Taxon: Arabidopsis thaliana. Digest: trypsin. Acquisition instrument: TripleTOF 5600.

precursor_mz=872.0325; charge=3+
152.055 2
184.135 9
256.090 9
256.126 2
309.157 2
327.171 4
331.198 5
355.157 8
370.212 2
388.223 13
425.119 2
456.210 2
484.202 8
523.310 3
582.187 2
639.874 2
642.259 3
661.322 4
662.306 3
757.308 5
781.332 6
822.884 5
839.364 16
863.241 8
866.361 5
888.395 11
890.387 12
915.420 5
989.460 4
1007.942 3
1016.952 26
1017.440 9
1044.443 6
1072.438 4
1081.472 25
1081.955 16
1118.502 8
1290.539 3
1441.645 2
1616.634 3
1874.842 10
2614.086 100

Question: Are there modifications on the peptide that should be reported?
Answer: Yes, the peptide carries phosphorylation on S3.

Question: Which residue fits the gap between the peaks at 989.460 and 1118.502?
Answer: The match is glutamate (E): gap 129.042, residue mass 129.043.

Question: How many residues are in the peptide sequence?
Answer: Peptide length = 25 residues.

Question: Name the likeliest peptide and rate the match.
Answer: ADS(ph)VEGTVVDRDGDEVNDDSAGPSK
Confidence in the match: 99%

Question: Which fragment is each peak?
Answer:
- b3-H3PO4, 256.090
- y3, 331.198
- b4-H3PO4, 355.157
- y4-H2O, 370.212
- y4, 388.223
- b5-H3PO4, 484.202
- b5, 582.187
- y7, 661.322
- y15^2, 781.332
- parent-H3PO4^3, 839.364
- parent-NH3^3, 866.361
- y17^2, 888.395
- y9, 890.387
- y10, 989.460
- y20-H2O^2, 1007.942
- y20^2, 1016.952
- y21^2, 1081.472
- y11, 1118.502
- y13, 1290.539
- y18, 1874.842
- parent, 2614.086

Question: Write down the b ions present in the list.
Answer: b5.

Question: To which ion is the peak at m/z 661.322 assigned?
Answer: The peak at m/z 661.322 is y7: the last 7 residues (DSAGPSK), charge 1+.